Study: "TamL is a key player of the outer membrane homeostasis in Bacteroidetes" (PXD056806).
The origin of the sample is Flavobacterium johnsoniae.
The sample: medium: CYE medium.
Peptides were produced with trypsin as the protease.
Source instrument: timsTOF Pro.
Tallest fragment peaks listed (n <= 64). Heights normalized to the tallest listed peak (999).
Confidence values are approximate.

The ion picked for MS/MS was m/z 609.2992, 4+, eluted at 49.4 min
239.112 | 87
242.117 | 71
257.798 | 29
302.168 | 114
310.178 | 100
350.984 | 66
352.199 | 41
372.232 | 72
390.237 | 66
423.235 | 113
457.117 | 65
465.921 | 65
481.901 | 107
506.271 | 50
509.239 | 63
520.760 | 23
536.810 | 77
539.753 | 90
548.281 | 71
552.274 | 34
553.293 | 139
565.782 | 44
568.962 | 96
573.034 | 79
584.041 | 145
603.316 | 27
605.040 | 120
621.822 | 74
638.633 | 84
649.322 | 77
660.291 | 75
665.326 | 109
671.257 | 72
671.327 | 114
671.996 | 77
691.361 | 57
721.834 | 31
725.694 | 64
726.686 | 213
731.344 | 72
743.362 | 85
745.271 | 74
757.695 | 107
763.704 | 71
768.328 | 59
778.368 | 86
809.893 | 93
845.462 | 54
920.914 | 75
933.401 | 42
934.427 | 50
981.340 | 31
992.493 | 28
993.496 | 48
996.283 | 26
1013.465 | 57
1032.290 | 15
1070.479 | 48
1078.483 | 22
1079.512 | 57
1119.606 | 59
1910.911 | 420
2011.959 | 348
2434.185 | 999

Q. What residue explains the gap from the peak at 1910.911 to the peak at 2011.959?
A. Observed difference: 101.048. Matching residue: threonine (T). Residue mass: 101.048.

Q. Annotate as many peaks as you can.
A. y4 (390.24), y5 +Y (553.29), y9 (1078.48), y9++ (539.75), y12++ +HLN (721.83), y16 (1910.91), y17 +T (2011.96), y17+++ (671.33), y20+++ +HIA (778.37), b2 +TH (239.11), b3 +I (352.20), b4 +A (423.24), b9 (992.49), b11++ +HL (621.82), b13++ +NE (743.36), y3-NH3 (302.17), b5-H2O (506.27), b6-H2O (603.32), b8-H2O (845.46), parent-NH3++++ (605.04)

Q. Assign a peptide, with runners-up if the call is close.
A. THIATPIEEHLNEC(+57.02)VHYATAK
Estimated confidence: 99%

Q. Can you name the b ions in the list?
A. b2, b3, b4, b9, b11 and b13.

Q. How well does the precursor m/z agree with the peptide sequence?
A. The error is -2.9 ppm relative to the theoretical m/z of 609.3009.

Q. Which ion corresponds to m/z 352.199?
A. The peak at m/z 352.199 is the ion b3, which here means the first 3 residues (THI), charge 1+.

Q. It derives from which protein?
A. Nicotinamide-nucleotide adenylyltransferase, NadR type (SAMN05444388_101345, A0A1M5GBS0), residues 368 to 388.